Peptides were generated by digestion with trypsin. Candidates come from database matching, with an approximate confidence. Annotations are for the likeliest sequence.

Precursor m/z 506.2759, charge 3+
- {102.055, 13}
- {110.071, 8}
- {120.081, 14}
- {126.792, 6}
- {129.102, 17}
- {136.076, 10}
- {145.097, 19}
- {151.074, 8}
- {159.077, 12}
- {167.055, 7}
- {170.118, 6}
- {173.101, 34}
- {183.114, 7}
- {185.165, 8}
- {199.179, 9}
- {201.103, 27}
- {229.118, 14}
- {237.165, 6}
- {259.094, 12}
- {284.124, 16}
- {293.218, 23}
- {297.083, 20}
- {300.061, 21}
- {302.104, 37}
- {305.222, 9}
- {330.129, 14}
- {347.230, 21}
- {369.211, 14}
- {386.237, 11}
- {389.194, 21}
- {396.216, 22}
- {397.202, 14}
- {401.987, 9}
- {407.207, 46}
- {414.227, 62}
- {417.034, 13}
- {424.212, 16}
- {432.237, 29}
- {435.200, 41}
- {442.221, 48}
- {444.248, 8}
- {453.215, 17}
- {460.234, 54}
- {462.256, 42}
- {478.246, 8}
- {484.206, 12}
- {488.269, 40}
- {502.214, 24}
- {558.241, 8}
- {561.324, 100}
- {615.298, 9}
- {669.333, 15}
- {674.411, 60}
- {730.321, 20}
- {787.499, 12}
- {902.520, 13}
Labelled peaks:
102.06  E immonium
129.10  y1-H2O
145.10  a2
284.12  b3-H2O
330.13  internal AEE
347.23  y3
444.25  y4-H2O
462.26  y4
484.21  b5-H2O
502.21  b5
561.32  y5
615.30  b6
674.41  y6
730.32  b7
787.50  y7
902.52  y8
What it could be: {"TAEEALDLIVDSIK": 0.99}
Modifications: none
Molecular formula: C66H113N15O25
Calculated monoisotopic mass: 1515.8032 Da
Precursor error: +1.8 ppm
Matched intensity: 34%
Specificity: one end was not made by the enzyme
Residues the ladder does not order: T1-A5, S12-K14